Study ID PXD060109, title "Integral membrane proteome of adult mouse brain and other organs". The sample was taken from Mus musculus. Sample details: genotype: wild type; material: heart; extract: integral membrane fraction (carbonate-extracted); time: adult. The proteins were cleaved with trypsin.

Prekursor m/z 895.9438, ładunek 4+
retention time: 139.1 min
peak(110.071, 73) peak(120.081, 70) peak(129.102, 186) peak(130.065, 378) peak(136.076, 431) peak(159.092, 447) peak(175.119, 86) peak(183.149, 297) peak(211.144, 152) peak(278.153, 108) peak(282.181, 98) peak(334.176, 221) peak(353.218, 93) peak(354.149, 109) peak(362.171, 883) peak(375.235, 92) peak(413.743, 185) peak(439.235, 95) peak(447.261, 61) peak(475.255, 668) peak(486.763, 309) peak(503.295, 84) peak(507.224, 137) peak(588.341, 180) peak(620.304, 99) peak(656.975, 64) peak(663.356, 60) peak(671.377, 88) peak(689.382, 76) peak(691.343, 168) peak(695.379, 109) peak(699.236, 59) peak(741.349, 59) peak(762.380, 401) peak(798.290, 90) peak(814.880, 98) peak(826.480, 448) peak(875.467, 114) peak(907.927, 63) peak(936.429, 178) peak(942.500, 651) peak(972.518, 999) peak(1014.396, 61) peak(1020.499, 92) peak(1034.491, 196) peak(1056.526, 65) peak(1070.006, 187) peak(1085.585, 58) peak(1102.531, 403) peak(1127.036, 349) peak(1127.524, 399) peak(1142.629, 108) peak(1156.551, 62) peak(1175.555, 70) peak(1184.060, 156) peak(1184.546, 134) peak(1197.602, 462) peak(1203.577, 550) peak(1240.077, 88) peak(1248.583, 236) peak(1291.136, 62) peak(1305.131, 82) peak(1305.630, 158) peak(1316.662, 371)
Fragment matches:
ion	m/z
y2	278.153
y4	507.224
y5	620.304
y6	691.343
y7	762.380
y8	875.467
y9	972.518
y9 2+	486.763
y11	1142.629
b9	1156.551
b12 2+	741.349
b13 2+	814.880
b14 2+	907.927
b15 2+	936.429
b16 3+	656.975
b17 2+	1034.491
b18 2+	1070.006
b19 2+	1127.036
b21 2+	1248.583
b22 2+	1305.131
y1-H2O	129.102
b21-NH3 2+	1240.077
internal PIA	282.181
internal PIAA	353.218
immonium H	110.071
immonium F	120.081
immonium Y	136.076
immonium W	159.092
b22 2+ iso1	1305.630
Candidate: SKDFRDYLMSTHFWGPVANWGLPIAAINDMK
Confidence: 0.99
Modifications: none
Elemental formula: C165H242N42O44S2
Monoisotopic mass: 3579.7432 Da
Precursor mass error: +0.8 ppm
Bonds covered: 18 of 30
Precursor neutral mass: 3579.746 Da